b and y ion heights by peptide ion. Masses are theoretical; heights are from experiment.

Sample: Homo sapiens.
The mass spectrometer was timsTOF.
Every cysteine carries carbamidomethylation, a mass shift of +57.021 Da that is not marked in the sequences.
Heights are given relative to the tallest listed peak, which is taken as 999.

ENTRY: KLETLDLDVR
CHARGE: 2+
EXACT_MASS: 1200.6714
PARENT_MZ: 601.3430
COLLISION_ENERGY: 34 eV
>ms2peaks
274.19/721 [y2] 502.30/999 [y4] 617.33/870 [y5] 700.39/426 [b6] 730.41/990 [y6]
831.46/537 [y7] 928.50/906 [b8] 960.50/342 [y8] 1073.58/342 [y9]

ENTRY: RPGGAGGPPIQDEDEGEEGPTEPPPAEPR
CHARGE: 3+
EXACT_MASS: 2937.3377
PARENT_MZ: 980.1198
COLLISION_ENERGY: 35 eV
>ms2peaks
382.21/698 [y7(2+)] 439.24/469 [b5] 497.25/524 [y9(2+)] 545.78/195 [y10(2+)] 553.28/246 [b7]
569.30/340 [y5] 574.29/524 [y11(2+)] 638.81/458 [y12(2+)] 666.36/229 [y6] 674.32/921 [b14(2+)]
703.33/469 [y13(2+)] 738.84/664 [b15(2+)] 763.41/625 [y7] 831.87/463 [b17(2+)] 853.88/368 [y16(2+)]
860.47/290 [b10] 892.45/184 [y8] 896.39/530 [b18(2+)] 924.90/569 [b19(2+)] 973.43/301 [b20(2+)]
993.50/240 [y9] 1023.95/474 [b21(2+)] 1039.94/184 [y19(2+)] 1088.47/407 [b22(2+)] 1090.55/156 [y10]
1103.56/184 [b12] 1137.00/179 [b23(2+)] 1147.57/999 [y11] 1193.54/290 [y22(2+)] 1276.62/419 [y12]
1334.09/452 [b27(2+)] 1462.68/218 [y14] 1476.67/279 [b15] 1662.74/279 [b17]

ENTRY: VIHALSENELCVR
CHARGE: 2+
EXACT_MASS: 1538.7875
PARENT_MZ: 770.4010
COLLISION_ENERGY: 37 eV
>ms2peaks
350.22/679 [b3] 421.26/999 [b4] 434.22/212 [y3] 534.34/339 [b5] 547.30/209 [y4]
621.37/250 [b6] 676.34/500 [y5] 790.39/171 [y6] 864.46/101 [b8] 919.43/253 [y7]
993.50/209 [b9] 1006.46/477 [y8] 1119.55/123 [y9] 1190.58/313 [y10] 1327.64/153 [y11]

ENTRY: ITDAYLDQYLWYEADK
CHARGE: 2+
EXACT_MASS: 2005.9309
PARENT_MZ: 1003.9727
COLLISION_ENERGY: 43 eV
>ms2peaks
262.14/507 [y2] 330.17/992 [b3] 333.18/426 [y3] 401.20/397 [b4] 462.22/727 [y4]
564.27/999 [b5] 625.28/845 [y5] 677.35/382 [b6] 792.38/176 [b7] 811.36/573 [y6]
920.44/360 [b8] 924.45/338 [y7] 1083.50/507 [b9] 1087.51/382 [y8] 1196.58/184 [b10]
1215.57/668 [y9] 1330.59/478 [y10] 1443.68/536 [y11] 1606.74/521 [y12]

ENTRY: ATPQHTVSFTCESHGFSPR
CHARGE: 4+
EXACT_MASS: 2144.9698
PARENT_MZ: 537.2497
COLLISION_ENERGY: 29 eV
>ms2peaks
350.68/380 [y6(2+)] 359.20/383 [y3] 394.20/330 [y7(2+)] 506.27/222 [y4] 535.26/208 [b5]
538.73/609 [y9(2+)] 563.29/999 [y5] 589.26/834 [y10(2+)] 636.31/125 [b6] 662.79/444 [y11(2+)]
700.35/412 [y6] 706.31/566 [y12(2+)] 755.84/208 [y13(2+)] 787.38/534 [y7] 806.36/476 [y14(2+)]
822.41/229 [b8] 874.89/508 [y15(2+)] 916.43/390 [y8] 1076.46/322 [y9] 1177.51/179 [y10]
1324.57/111 [y11] 1411.61/183 [y12] 1510.67/100 [y13]

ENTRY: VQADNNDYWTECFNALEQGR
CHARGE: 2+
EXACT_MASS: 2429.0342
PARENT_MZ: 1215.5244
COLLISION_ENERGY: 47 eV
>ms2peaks
489.24/999 [y4] 602.33/580 [y5] 757.31/393 [b7] 787.41/495 [y7] 934.47/359 [y8]
1106.45/555 [b9] 1207.50/683 [b10] 1324.59/529 [y11]

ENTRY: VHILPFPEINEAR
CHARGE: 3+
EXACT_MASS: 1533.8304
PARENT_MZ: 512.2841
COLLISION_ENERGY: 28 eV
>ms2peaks
237.13/778 [b2] 350.22/999 [b3] 414.71/842 [y7(2+)] 463.30/578 [b4] 489.24/621 [y4]
560.36/457 [b5] 602.33/243 [y5] 707.42/442 [b6] 731.37/742 [y6] 828.42/300 [y7]
933.52/264 [b8] 975.49/564 [y8]